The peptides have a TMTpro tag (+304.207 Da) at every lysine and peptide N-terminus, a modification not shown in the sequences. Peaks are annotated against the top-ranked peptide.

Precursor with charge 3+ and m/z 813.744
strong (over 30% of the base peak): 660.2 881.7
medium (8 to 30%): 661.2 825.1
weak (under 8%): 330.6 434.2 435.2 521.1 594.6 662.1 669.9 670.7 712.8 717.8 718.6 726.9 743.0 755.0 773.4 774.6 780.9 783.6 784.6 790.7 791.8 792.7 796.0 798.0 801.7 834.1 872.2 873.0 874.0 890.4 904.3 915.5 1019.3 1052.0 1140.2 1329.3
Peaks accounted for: 660.2: y5 | 773.4: y6 +L | 434.2: b1 +E | 726.9: b11++ | 783.6: b12++ +L | 834.1: b13++ +T | 890.4: b14++ +L | 881.7: b14-H2O++ | 825.1: b13-H2O++ or y14++ | 435.2: b1 isotope | 661.2: y5 isotope
Peptide call: ESPDGNNVAC(+47.98)ILTLPPYQR
ID confidence: tentative, 40%
Neutral mass: 2438.210 Da

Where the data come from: Sample source (organism): Homo sapiens. Sample conditions: strain: THP-1; material: cells, anti-FLAG immunoprecipitate; treatment: anti-FLAG pull-down; mixed bait: parental, FLAG-KANSL2, FLAG-KANSL3, FLAG-KAT8. Proteins were cut into peptides with trypsin. Spectra were recorded on Orbitrap Fusion Lumos using CID fragmentation. Expect fragment mass errors of up to 0.5 m/z.